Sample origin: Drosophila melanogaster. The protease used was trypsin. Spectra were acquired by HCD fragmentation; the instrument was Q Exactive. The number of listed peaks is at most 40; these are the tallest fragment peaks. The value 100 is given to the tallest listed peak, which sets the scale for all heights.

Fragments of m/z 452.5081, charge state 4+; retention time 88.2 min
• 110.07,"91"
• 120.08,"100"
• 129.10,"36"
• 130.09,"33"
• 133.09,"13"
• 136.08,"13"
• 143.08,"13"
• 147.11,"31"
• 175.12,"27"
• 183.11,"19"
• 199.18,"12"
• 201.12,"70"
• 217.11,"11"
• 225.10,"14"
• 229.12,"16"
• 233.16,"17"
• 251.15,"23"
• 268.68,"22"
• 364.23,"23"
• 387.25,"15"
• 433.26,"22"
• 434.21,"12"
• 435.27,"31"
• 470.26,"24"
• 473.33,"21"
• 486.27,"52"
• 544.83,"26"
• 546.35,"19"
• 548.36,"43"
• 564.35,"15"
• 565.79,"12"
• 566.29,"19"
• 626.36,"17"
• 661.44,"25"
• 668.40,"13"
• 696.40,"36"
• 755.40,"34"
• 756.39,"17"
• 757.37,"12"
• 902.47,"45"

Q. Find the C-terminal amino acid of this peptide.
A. K, lysine.

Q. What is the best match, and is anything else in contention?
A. LLHSLIDLFERPPEK
Confidence: 0.99

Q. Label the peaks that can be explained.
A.
- 110.07: imm. H
- 120.08: imm. F
- 129.10: y1-H2O
- 130.09: y1-NH3
- 147.11: y1
- 183.11: int(SL-H2O)
- 199.18: a2
- 201.12: int(SL)
- 225.10: int(HS)
- 229.12: int(ID)
- 251.15: int(LH)
- 364.23: b3
- 470.26: y4
- 546.35: b5-H2O
- 564.35: b5
- 565.79: y9^2
- 626.36: y5
- 755.40: y6
- 902.47: y7

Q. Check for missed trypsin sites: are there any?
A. No site was missed.